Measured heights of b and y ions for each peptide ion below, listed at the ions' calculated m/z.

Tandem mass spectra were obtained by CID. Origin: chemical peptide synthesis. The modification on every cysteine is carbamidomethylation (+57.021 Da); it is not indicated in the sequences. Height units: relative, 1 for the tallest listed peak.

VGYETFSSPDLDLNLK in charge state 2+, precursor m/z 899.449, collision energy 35
260.197 / 0.01 y2
320.160 / 0.01 b3
374.240 / 0.02 y3
449.203 / 0.03 b4
464.261 / 0.01 y8 2+
487.324 / 0.05 y4
507.777 / 0.01 y9 2+
550.251 / 0.02 b5
551.293 / 0.01 y10 2+
602.351 / 0.09 y5
624.827 / 0.01 y11 2+
675.351 / 0.01 y12 2+
697.319 / 0.08 b6
715.435 / 0.06 y6
739.872 / 0.01 y13 2+
784.351 / 0.03 b7
821.404 / 0.03 y14 2+
830.462 / 0.02 y7
849.915 / 0.01 y15 2+
871.383 / 0.15 b8
927.515 / 1.00 y8
968.436 / 0.01 b9
1014.547 / 0.27 y9
1083.463 / 0.04 b10
1101.579 / 0.43 y10
1196.547 / 0.04 b11
1248.647 / 0.19 y11
1311.574 / 0.04 b12
1349.695 / 0.14 y12
1424.658 / 0.03 b13
1478.737 / 0.03 y13
1538.701 / 0.02 b14
1641.801 / 0.01 y14
1651.785 / 0.03 b15
1698.822 / 0.01 y15

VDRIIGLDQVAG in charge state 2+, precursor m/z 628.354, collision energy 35
215.103 / 0.01 b2
246.145 / 0.02 y3
371.204 / 0.02 b3
374.203 / 0.03 y4
384.242 / 0.01 b7 2+
484.288 / 0.16 b4
489.230 / 0.20 y5
505.785 / 0.22 b9 2+
521.306 / 0.01 y10 2+
555.319 / 0.91 b10 2+
590.838 / 1.00 b11 2+
597.372 / 0.38 b5
602.314 / 0.02 y6
654.393 / 0.03 b6
659.336 / 0.20 y7
767.477 / 0.54 b7
772.420 / 0.08 y8
882.504 / 0.09 b8
885.504 / 0.02 y9
1010.563 / 0.16 b9
1041.605 / 0.01 y10
1109.631 / 0.11 b10
1156.632 / 0.01 y11

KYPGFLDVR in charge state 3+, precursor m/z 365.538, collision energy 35
137.597 / 0.01 y2 2+
175.119 / 0.02 y1
195.111 / 0.03 y3 2+
195.113 / 0.03 b3 2+
223.624 / 0.01 b4 2+
251.653 / 0.47 y4 2+
274.187 / 0.13 y2
292.166 / 0.02 b2
297.158 / 0.10 b5 2+
325.187 / 0.06 y5 2+
353.698 / 0.72 y6 2+
353.700 / 0.72 b6 2+
389.214 / 1.00 y3
389.218 / 1.00 b3
402.224 / 0.04 y7 2+
411.213 / 0.10 b7 2+
446.240 / 0.24 b4
460.747 / 0.02 b8 2+
483.756 / 0.01 y8 2+
502.298 / 0.33 y4
593.308 / 0.58 b5
649.367 / 0.01 y5
706.388 / 0.01 y6
706.392 / 0.01 b6
803.441 / 0.01 y7
821.419 / 0.01 b7

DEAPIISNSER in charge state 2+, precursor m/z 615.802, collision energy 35
175.119 / 0.01 y1
245.077 / 0.31 b2
296.638 / 0.01 y5 2+
304.162 / 0.01 y2
316.114 / 0.27 b3
353.180 / 0.01 y6 2+
391.194 / 0.04 y3
409.722 / 0.01 y7 2+
413.167 / 0.03 b4
458.248 / 1.00 y8 2+
493.767 / 0.45 y9 2+
505.237 / 0.10 y4
526.251 / 0.11 b5
558.288 / 0.01 y10 2+
592.269 / 0.48 y5
639.335 / 0.28 b6
705.353 / 0.27 y6
726.367 / 0.07 b7
818.437 / 0.05 y7
840.410 / 0.02 b8
915.489 / 0.96 y8
927.442 / 0.01 b9
986.527 / 0.13 y9
1056.484 / 0.02 b10